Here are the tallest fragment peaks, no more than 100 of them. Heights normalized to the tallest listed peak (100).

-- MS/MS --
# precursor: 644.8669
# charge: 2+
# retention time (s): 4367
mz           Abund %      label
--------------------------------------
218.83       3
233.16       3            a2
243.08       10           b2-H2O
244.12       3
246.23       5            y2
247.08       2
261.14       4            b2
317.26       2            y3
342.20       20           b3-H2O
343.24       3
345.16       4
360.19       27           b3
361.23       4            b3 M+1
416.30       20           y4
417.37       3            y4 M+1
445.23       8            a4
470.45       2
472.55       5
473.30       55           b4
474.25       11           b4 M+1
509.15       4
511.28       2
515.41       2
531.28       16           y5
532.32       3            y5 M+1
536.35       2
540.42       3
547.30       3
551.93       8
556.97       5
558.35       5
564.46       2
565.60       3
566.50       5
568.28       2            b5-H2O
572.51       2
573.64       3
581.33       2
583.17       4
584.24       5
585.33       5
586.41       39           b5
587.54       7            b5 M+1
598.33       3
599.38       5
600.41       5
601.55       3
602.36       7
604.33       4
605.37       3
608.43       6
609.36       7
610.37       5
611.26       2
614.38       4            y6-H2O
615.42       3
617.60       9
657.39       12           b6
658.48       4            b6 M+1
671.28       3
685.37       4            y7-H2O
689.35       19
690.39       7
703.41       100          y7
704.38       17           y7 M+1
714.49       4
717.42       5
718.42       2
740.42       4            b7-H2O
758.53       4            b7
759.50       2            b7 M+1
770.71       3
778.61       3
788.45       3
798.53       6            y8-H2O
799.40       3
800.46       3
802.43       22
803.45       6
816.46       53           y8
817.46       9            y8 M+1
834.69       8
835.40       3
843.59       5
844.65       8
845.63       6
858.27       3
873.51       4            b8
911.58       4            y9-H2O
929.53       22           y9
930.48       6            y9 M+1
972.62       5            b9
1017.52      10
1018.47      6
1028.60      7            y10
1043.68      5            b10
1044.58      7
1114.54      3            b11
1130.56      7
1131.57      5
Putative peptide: [Delta:H(2)C(2)]-FSVLIATDVAAR
Confidence: high
Close rivals: none found
PTMs: an acetaldehyde adduct on the N-terminus; Share of listed intensity explained: 63%; Bond coverage: 10 of 11; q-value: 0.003; Species: Trypanosoma cruzi; Residues whose order the peaks leave open: F1-S2

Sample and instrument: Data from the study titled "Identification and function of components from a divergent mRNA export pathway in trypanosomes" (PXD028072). organism=Trypanosoma cruzi Dm28c. Sample conditions: strain: Dm28c; treatment: pull-down bait TcSub2. enzyme=trypsin. The instrument used was LTQ Orbitrap XL ETD. The fragment scans are low resolution (about ±0.5 m/z).